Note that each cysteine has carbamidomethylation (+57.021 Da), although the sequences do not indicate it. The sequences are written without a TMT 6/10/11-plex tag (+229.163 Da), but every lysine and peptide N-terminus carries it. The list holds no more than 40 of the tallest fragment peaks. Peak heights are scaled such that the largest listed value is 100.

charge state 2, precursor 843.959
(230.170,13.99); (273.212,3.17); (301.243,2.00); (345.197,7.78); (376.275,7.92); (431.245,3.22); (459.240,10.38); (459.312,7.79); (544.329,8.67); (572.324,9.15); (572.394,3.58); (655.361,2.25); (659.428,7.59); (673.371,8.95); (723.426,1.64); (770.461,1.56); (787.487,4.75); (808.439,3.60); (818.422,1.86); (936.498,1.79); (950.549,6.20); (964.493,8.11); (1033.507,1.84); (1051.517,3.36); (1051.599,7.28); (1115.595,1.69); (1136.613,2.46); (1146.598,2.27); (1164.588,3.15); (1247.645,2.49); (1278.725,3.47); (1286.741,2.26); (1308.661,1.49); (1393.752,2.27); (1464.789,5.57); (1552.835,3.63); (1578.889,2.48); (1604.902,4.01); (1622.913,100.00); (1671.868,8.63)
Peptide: DNITYQSLM(ox)K
Confidence: very high
Next best: none in contention
Mods: oxidation on M9; Elemental formula: C68[13C]8H125N15[15N]2O23S; Monoisotopic mass: 1685.9064 Da; Backbone bonds with an ion: 7 of 9; Measured neutral mass: 1685.903 Da; Order not shown by the fragments: Y5-Q6, L8-M9
Peak labels: 230.170 is whole tag; 345.197 is b_1+; 376.275 is y_1+; 431.245 is a_2+; 459.240 is b_2+; 459.312 is y_2-CH4SO+; 544.329 is a_3+; 572.324 is b_3+; 572.394 is y_3-CH4SO+; 655.361 is b_4-H2O+; 659.428 is y_4-CH4SO+; 673.371 is b_4+; 723.426 is y_4+; 787.487 is y_5-CH4SO+; 818.422 is b_5-H2O+; 936.498 is a_6+; 950.549 is y_6-CH4SO+; 964.493 is b_6+; 1033.507 is b_7-H2O+; 1051.517 is b_7+; 1051.599 is y_7-CH4SO+; 1115.595 is y_7+; 1146.598 is b_8-H2O+; 1247.645 is b_9-CH4SO+; 1278.725 is y_9-CH4SO+

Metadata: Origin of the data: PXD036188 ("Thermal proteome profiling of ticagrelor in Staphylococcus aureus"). The specimen is from Staphylococcus aureus. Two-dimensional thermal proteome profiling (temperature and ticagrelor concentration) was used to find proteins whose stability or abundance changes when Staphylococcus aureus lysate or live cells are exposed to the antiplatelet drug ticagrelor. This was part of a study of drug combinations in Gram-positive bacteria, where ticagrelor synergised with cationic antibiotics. Conditions of this sample: tmt mix: ticagrelor doses and temperatures (2D thermal proteome profiling). Protease for the digest: trypsin. The instrument in this experiment was Q Exactive.